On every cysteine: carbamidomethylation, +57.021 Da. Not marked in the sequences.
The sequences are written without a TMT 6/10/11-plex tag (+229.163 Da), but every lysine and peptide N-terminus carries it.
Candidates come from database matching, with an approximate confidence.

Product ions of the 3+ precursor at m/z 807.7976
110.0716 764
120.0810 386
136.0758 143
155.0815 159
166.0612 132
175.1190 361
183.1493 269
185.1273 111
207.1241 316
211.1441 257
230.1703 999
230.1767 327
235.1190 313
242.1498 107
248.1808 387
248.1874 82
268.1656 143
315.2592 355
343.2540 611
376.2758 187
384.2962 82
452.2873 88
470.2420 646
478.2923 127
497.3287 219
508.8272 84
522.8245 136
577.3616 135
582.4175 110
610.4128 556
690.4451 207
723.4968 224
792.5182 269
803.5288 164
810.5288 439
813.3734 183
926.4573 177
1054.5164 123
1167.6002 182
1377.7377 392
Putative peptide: IPGLLSPHPLLQLSYTATDR
How sure: near certain
Mods: only the fixed ones; Formula: C108[13C]4H182N27[15N]O31; Mass error: +3.3 ppm; Intensity explained: 72%; From protein: Fatty acid synthase (FASN, P49327); Protein positions: 1256-1275; Taxon: Homo sapiens; Precursor neutral mass: 2420.371 Da; Residues whose order the peaks leave open: P2-G3, P7-H8, P9-L10, S14-D19
Marked peaks: 175.1190 = y1, 813.3734 = y7, 926.4573 = y8, 1054.5164 = y9, 1167.6002 = y10, 1377.7377 = y12, 343.2540 = b1, 497.3287 = b3, 610.4128 = b4, 723.4968 = b5, 810.5288 = b6, 522.8245 = b8^2, 792.5182 = b6-H2O, 315.2592 = a1, 582.4175 = a4, 155.0815 = int(PG), 183.1493 = int(PL-CO), 207.1241 = int(PH-CO), 211.1441 = int(PL), 235.1190 = int(PH), 242.1498 = int(LQ), 268.1656 = int(PGL), 452.2873 = int(PLLQ), 110.0716 = imm H, 136.0758 = imm Y, 230.1703 = cleaved tag

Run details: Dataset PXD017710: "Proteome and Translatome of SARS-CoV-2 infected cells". Sample: Homo sapiens. Sample conditions: run type: fraction series; material: cells; fraction: 8. Protease for the digest: trypsin. Which instrument and fragmentation? Q Exactive HF and HCD.